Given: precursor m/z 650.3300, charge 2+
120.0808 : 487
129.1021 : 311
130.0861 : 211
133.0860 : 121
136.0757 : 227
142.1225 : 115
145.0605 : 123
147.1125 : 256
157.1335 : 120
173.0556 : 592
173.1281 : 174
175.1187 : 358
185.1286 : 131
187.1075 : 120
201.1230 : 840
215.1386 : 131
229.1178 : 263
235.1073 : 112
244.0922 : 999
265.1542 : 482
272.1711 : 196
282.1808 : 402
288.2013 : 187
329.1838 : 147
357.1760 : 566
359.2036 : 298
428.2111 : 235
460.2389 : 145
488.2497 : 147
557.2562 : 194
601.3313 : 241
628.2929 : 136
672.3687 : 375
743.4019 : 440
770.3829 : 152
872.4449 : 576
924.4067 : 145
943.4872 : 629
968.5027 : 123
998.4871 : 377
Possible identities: {"[Carbamyl]-EALAEAALESPR": "secure"}
Modified residues: carbamylation on the N-terminus
Elemental formula: C54H90N16O21
Calculated monoisotopic mass: 1298.6466 Da
Matched intensity: 55%
Source protein: Na(+)/H(+) exchange regulatory cofactor NHE-RF1 (NHERF1, O14745)
Position in protein: 271-282
Measured neutral mass: 1298.645 Da
Residues whose order the peaks leave open: none
Marked peaks:
120.0808 : 487 (?)
129.1021 : 311 (?)
130.0861 : 211 (?)
133.0860 : 121 (?)
136.0757 : 227 (?)
142.1225 : 115 (?)
145.0605 : 123 (a1)
147.1125 : 256 (?)
157.1335 : 120 (AL-CO internal)
173.0556 : 592 (b1)
173.1281 : 174 (?)
175.1187 : 358 (y1)
185.1286 : 131 (AL internal)
187.1075 : 120 (?)
201.1230 : 840 (?)
215.1386 : 131 (?)
229.1178 : 263 (?)
235.1073 : 112 (?)
244.0922 : 999 (b2)
265.1542 : 482 (?)
272.1711 : 196 (y2)
282.1808 : 402 (?)
288.2013 : 187 (?)
329.1838 : 147 (a3)
357.1760 : 566 (b3)
359.2036 : 298 (y3)
428.2111 : 235 (b4)
460.2389 : 145 (?)
488.2497 : 147 (y4)
557.2562 : 194 (b5)
601.3313 : 241 (y5)
628.2929 : 136 (b6)
672.3687 : 375 (y6)
743.4019 : 440 (y7)
770.3829 : 152 (?)
872.4449 : 576 (y8)
924.4067 : 145 (?)
943.4872 : 629 (y9)
968.5027 : 123 (?)
998.4871 : 377 (?)

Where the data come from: Taxonomy: Homo sapiens. Sample details: run type: fraction series; strain: HEK293; material: cells; dose: 250 µg peptide; fraction: 01. Protein digestion was performed with trypsin. Fragmentation was done with HCD.